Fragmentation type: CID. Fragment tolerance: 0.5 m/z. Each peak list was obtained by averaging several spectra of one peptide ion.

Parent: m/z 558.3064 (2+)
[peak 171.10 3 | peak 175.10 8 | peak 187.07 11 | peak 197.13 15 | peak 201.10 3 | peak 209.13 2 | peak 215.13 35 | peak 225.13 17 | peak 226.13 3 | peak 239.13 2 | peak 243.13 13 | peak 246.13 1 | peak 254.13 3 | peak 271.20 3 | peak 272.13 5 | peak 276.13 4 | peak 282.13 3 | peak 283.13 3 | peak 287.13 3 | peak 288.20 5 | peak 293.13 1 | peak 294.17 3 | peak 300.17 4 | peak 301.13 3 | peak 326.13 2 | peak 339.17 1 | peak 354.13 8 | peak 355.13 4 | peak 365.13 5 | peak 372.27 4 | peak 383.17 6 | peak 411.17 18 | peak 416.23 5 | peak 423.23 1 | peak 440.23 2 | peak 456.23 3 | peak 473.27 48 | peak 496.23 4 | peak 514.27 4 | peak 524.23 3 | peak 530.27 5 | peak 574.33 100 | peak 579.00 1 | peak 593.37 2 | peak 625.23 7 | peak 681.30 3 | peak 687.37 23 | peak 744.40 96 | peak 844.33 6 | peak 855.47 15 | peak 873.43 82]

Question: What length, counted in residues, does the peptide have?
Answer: Number of residues: 10.

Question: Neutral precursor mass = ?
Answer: Neutral mass = 2 × (m/z − 1.00728) = 1114.598 Da.

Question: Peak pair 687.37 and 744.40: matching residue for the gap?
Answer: The gap amounts to 57.03; the matching residue is glycine (G) at residue mass 57.02.

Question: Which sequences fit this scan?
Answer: ELEGLTGQLR
Certainty: near certain
Could also be: nothing close

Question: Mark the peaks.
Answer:
m/z 175.10: y1
m/z 215.13: a2
m/z 225.13: b2-18
m/z 243.13: b2
m/z 271.20: y2-17
m/z 288.20: y2
m/z 354.13: b3-18
m/z 372.27: b3
m/z 411.17: b4-18
m/z 416.23: y3
m/z 456.23: y4-17
m/z 473.27: y4
m/z 514.27: a5
m/z 524.23: b5-18
m/z 574.33: y5
m/z 625.23: b6-18
m/z 687.37: y6
m/z 744.40: y7
m/z 855.47: y8-18
m/z 873.43: y8